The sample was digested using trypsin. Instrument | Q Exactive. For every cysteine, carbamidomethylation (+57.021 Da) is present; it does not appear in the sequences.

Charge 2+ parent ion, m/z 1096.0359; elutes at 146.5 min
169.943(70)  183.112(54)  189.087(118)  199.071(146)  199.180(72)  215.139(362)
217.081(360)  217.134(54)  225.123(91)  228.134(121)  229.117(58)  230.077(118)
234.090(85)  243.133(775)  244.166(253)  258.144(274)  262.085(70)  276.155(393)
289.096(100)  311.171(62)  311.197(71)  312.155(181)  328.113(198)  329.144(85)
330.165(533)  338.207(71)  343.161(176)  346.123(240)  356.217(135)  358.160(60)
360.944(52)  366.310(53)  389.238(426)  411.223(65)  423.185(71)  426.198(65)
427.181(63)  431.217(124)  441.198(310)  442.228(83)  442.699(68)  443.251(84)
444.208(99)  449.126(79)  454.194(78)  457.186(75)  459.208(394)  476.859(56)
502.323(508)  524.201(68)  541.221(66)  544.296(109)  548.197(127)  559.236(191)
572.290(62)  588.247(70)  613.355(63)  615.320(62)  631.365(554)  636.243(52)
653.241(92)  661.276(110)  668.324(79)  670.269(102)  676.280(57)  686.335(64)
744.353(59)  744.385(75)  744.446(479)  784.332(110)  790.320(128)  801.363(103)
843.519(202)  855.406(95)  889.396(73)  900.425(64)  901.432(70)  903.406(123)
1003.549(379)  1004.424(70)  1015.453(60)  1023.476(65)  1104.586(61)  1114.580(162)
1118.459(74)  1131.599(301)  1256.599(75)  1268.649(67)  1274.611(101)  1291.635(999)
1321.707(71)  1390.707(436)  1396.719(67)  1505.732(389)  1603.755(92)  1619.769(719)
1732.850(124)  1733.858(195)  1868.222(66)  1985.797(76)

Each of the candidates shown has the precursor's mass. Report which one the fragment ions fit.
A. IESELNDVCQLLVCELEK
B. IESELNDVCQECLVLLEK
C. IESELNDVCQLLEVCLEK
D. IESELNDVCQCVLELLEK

IESELNDVCQCVLELLEK (D). Match counts for b and y ions: 16 for A, 17 for B, 16 for C and 20 for D.

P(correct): 99%
Interpreted peaks: y2 276.155, y3 389.238, y4 502.323, y5 631.365, y6 744.446, y7 843.519, y8 1003.549, y9 1131.599, y10 1291.635, y11 1390.707, y12 1505.732, y13 1619.769, y14 1732.850, b2 243.133, b3 330.165, b4 459.208, b5 572.290, b6 686.335, b7 801.363, b8 900.425, y2-H2O 258.144, y5-H2O 613.355, y9-NH3 1114.580, y10-NH3 1274.611, b2-H2O 225.123, b3-H2O 312.155, b4-H2O 441.198, b6-H2O 668.324, b7-NH3 784.332, a2 215.139, a5 544.296, int ES-CO 189.087, int ES-H2O 199.071, int ES 217.081, int LN 228.134, int ND 230.077, int CQ 289.096, int ESE-H2O 328.113, int NDV 329.144, int LEL-H2O 338.207, int LND 343.161, int ESE 346.123, int LEL 356.217, int LNDV 442.228, int SELN 444.208, int CQC 449.126, int VCQC 548.197, b8 M+1 901.432, y14 M+1 1733.858